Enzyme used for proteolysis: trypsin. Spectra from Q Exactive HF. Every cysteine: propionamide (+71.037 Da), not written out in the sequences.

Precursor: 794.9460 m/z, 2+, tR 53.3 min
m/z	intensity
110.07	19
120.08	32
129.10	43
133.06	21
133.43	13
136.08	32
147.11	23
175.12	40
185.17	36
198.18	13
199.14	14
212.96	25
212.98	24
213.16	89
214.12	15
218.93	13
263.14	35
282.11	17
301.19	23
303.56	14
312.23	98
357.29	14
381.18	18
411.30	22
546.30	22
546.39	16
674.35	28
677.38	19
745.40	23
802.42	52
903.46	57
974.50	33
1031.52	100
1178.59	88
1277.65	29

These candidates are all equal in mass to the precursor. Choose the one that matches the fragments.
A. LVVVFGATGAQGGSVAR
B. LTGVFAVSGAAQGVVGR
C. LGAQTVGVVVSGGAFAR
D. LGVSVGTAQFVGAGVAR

A, which is LVVVFGATGAQGGSVAR.

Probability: 99%
Peak annotations: imm F = 120.08, y1+ = 175.12, a2+ = 185.17, VV internal = 199.14, b2+ = 213.16, b3+ = 312.23, b4+ = 411.30, y6+ = 546.30, y7+ = 674.35, y8+ = 745.40, y9+ = 802.42, y10+ = 903.46, y11+ = 974.50, y12+ = 1031.52, y13+ = 1178.59, y14+ = 1277.65